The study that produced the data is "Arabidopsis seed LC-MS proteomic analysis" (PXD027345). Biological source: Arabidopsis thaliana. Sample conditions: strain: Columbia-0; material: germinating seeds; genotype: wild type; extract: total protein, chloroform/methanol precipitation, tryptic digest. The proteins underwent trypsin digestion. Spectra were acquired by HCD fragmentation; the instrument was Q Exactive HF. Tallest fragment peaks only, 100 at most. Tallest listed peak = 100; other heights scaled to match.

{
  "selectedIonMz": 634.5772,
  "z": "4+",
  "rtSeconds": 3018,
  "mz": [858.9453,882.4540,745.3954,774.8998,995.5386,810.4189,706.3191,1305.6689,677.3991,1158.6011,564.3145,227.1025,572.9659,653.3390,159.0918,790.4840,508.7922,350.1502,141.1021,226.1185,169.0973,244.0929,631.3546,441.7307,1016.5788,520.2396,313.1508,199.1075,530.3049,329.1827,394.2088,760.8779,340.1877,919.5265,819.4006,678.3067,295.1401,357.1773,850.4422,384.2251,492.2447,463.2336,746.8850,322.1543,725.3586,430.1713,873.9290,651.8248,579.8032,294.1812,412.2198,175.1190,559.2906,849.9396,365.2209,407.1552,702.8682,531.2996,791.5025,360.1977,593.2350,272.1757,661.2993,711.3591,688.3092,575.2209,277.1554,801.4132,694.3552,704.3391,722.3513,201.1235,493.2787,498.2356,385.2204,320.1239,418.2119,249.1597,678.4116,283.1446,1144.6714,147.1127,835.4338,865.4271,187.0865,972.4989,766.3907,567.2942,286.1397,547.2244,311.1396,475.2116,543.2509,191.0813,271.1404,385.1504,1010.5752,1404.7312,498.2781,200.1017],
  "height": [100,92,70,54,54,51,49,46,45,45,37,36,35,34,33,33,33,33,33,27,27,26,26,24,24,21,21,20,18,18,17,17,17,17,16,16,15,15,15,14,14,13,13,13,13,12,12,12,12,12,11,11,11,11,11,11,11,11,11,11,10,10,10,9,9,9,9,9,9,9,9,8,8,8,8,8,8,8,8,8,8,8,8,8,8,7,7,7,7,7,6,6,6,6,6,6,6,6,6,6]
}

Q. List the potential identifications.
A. AGDIYWIPAGSVFYLHNTGLGQR
Reliability: firm, 99%
Next best: nothing close

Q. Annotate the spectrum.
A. 141.1021: int. PA-28, 159.0918: immonium W, 169.0973: int. PA, 175.1190: y1, 226.1185: int. PAG, 244.0929: b3, 249.1597: int. IY-28, 277.1554: int. IY, 283.1446: int. FY-28, 286.1397: int. GDI, 311.1396: int. FY, 313.1508: int. PAGS, 322.1543: int. YW-28, 329.1827: a4, 350.1502: int. YW, 357.1773: b4, 360.1977: y3, 412.2198: int. PAGSV, 441.7307: y8^2, 463.2336: int. IYW, 492.2447: a5, 498.2781: y9^2, 520.2396: b5, 530.3049: y5, 559.2906: int. PAGSVF, 572.9659: y16^3, 579.8032: y10^2, 631.3546: y6, 653.3390: y11^2, 688.3092: b6-18, 694.3552: y12-17^2, 702.8682: y12^2, 706.3191: b6, 745.3954: y7, 766.3907: y14-17^2, 774.8998: y14^2, 801.4132: y15-18^2, 810.4189: y15^2, 819.4006: b7, 849.9396: y16-18^2, 850.4422: y16-18^2 iso1, 858.9453: y16^2, 865.4271: y8-17, 882.4540: y8, 995.5386: y9, 1158.6011: y10, 1305.6689: y11, 1404.7312: y12

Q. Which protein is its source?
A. Vicilin-like seed storage protein At2g28490 (At2g28490, Q9SK09), residues 165 to 187 (other genes whose proteins hold it: 4).